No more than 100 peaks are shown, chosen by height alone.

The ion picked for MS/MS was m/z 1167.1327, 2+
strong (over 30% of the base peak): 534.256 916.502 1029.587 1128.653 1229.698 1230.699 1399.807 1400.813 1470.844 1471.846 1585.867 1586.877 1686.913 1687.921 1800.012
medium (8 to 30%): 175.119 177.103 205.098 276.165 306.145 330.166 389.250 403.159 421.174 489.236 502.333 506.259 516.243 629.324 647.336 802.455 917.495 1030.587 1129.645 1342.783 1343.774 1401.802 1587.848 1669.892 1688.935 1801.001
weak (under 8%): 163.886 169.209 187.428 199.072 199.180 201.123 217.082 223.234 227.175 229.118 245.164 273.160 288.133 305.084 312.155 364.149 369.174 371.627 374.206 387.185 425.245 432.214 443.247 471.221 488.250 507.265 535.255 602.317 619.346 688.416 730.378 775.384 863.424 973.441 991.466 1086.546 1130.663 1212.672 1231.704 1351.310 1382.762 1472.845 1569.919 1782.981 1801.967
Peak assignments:
ion	m/z
y(1)	175.119
a(2)	177.103
internal TD-H2O	199.072
internal LL-CO	199.180
internal TV	201.123
b(2)	205.098
internal TD	217.082
internal LL	227.175
internal DL	229.118
y(2)	276.165
b(3)-H2O	288.133
b(3)	306.145
internal TDL-H2O	312.155
internal TDL	330.166
internal FTD	364.149
y(3)	389.250
b(4)-H2O	403.159
b(4)	421.174
internal TDLL	443.247
y(4)	502.333
a(5)	506.259
a(5) M+1	507.265
b(5)-H2O	516.243
b(5)	534.256
b(5) M+1	535.255
a(6)	619.346
b(6)-H2O	629.324
b(6)	647.336
y(5)	688.416
b(7)-H2O	730.378
y(6)	802.455
b(8)	863.424
y(7)	916.502
b(10)	991.466
y(8)	1029.587
y(8) M+1	1030.587
b(11)-H2O	1086.546
y(9)	1128.653
y(10)-NH3	1212.672
y(10)	1229.698
y(10) M+1	1230.699
y(10) M+2	1231.704
y(11)	1342.783
y(12)-NH3	1382.762
y(12)	1399.807
y(12) M+1	1400.813
y(13)	1470.844
y(13) M+1	1471.846
y(13) M+2	1472.845
y(14)	1585.867
y(14) M+1	1586.877
y(15)-NH3	1669.892
y(15)	1686.913
y(15) M+1	1687.921
y(15) M+2	1688.935
y(16)-NH3	1782.981
y(16)	1800.012
y(16) M+1	1801.001
Top hit: GFTDLLTDAGLTVLNNWLLTR
Est. probability: 99%
Competing matches: none
Mods: none; Mass error: +3.5 ppm; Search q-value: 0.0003; Organism: Sordaria macrospora; Precursor neutral mass: 2332.251 Da

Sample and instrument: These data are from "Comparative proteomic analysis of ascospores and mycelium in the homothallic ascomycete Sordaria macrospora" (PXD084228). Biological source: Sordaria macrospora. Experimental condition: genotype: wild type; medium: SWG medium. The peptides result from digestion with trypsin. How were the spectra acquired? On Q Exactive HF, using HCD.